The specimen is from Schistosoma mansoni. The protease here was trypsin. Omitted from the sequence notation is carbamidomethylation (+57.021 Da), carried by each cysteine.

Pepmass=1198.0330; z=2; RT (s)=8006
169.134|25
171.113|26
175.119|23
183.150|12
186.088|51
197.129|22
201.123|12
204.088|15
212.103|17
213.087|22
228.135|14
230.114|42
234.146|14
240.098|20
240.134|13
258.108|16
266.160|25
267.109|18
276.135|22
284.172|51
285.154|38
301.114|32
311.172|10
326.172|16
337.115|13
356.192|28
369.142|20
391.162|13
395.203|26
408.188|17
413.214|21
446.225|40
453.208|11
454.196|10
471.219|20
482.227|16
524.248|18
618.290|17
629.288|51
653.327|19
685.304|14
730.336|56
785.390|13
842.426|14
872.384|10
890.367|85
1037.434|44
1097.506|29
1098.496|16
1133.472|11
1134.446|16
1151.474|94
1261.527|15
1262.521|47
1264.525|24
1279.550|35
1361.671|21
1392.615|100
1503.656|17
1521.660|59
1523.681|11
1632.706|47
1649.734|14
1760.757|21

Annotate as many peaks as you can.
284.172 = y2 +HK, 413.214 = y3 +E, 629.288 = y5 +SE, 730.336 = y6 +T, 890.367 = y7 +C, 1037.434 = y8 +F, 1151.474 = y9 +N, 1392.615 = y11 +LQ, 1521.660 = y12 +E, 1649.734 = y13 +Q, 171.113 = b2 +GL, 285.154 = b3 +N, 356.192 = b4 +A, 471.219 = b5 +D, 618.290 = b6 +F, 266.160 = y2-H2O, 395.203 = y3-H2O, 524.248 = y4-H2O, 1133.472 = y9-H2O, 1134.446 = y9-NH3, 1261.527 = y10-H2O, 1503.656 = y12-H2O, 1632.706 = y13-NH3, 1760.757 = y14-NH3, 453.208 = b5-H2O, 454.196 = b5-NH3, 186.088 = NA internal, 228.135 = LN internal, 230.114 = QE-CO internal, 240.098 = QE-H2O internal, 258.108 = QE internal, 267.109 = EH internal, 276.135 = FQ internal, 301.114 = NAD internal, 391.162 = DFQ internal

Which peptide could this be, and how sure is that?
GLNADFQQELQNFCTSEEHK (confidence 99%)

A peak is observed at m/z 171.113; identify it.
m/z 171.113 = b2; the first 2 residues (GL), charge 1+.

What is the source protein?
Complement component 1 Q subcomponent-binding protein, mitochondrial (A0A5K4FBN8), residues 205 to 224.

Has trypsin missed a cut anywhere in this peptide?
The peptide contains none.

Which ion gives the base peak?
The ion y11 accounts for m/z 1392.615: the last 11 residues (LQNFCTSEEHK), charge 1+.